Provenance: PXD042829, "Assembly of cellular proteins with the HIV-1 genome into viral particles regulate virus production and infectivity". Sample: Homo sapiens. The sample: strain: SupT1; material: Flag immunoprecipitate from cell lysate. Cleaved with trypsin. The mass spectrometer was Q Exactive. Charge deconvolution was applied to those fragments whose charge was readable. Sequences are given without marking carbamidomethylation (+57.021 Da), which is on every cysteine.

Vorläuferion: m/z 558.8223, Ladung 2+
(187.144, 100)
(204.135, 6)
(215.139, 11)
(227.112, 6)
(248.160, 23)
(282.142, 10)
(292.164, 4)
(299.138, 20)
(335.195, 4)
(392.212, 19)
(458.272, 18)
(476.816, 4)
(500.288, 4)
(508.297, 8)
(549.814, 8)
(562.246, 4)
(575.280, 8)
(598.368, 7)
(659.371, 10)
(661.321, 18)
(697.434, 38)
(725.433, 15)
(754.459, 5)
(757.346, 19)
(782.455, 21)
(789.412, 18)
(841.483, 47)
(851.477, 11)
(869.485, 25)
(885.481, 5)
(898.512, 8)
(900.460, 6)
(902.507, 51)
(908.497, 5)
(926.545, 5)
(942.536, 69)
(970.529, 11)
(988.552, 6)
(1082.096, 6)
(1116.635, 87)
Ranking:
1) TISRPAVGSTK (confidence 99%)
Chemical formula: C47H85N15O16
Explained intensity: 78%
Backbone bonds with an ion: 7 of 10
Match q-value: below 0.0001
Taxon: Homo sapiens
Precursor neutral mass: 1115.630 Da
Fragment assignments:
y2 248.160
y3 335.195
y4 392.212
y7 659.371
y9 902.507
y10²⁺ 508.297
b2 215.139
b4 458.272
b7 725.433
b8 782.455
b9 869.485
b10 970.529
y9-NH3 885.481
b9-H2O 851.477
a2 187.144
a7 697.434
a8 754.459
a9 841.483
a10 942.536
precursor-H2O²⁺ 549.814
precursor 1116.635